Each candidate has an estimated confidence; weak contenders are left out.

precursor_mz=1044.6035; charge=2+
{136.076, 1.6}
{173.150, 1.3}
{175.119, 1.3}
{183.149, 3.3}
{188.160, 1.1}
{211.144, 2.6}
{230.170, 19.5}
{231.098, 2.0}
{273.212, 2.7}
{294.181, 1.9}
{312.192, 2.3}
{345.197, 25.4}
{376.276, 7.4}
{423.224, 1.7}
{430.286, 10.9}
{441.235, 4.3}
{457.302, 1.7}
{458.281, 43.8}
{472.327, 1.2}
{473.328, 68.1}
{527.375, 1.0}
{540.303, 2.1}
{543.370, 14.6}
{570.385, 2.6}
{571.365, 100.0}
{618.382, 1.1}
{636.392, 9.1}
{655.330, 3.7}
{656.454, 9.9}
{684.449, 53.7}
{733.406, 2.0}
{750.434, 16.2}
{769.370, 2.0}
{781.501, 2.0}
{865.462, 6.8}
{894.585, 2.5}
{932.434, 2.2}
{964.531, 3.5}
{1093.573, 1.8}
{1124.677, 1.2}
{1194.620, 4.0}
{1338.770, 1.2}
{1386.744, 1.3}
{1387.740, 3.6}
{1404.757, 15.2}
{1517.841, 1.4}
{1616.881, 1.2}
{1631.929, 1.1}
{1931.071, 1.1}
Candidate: (tmt)-DLLIPITEVDNYPK(tmt)
Chance of being right: 99%
Calculated mass: 2087.1920 Da
Matched intensity: 95%
Bonds covered: 13 of 13
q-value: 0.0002
Labelled peaks: 136.076 -> imm. Y, 183.149 -> internal-IP-CO, 211.144 -> internal-IP, 230.170 -> intact tag, 231.098 -> internal-TE, 294.181 -> internal-PIT-H2O, 312.192 -> internal-PIT, 345.197 -> b1, 376.276 -> y1, 430.286 -> a2, 441.235 -> internal-PITE, 458.281 -> b2, 473.328 -> y2, 540.303 -> internal-PITEV, 543.370 -> a3, 571.365 -> b3, 618.382 -> y3-H2O, 636.392 -> y3, 655.330 -> internal-PITEVD, 656.454 -> a4, 684.449 -> b4, 733.406 -> y4-NH3, 750.434 -> y4, 781.501 -> b5, 865.462 -> y5, 894.585 -> b6, 964.531 -> y6, 1093.573 -> y7, 1124.677 -> b8, 1194.620 -> y8, 1338.770 -> b10, 1386.744 -> y10-H2O, 1387.740 -> y10-NH3, 1404.757 -> y10, 1517.841 -> y11

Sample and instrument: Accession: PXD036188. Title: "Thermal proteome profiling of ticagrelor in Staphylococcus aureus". In terms of species, the sample is from Staphylococcus aureus. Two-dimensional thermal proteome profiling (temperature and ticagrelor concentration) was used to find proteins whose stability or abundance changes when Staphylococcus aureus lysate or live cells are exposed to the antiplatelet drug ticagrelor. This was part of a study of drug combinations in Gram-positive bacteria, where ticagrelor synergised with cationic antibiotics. Sample details: tmt mix: ticagrelor doses and temperatures (2D thermal proteome profiling). The digest was prepared with trypsin. The experiment used Q Exactive as its mass spectrometer.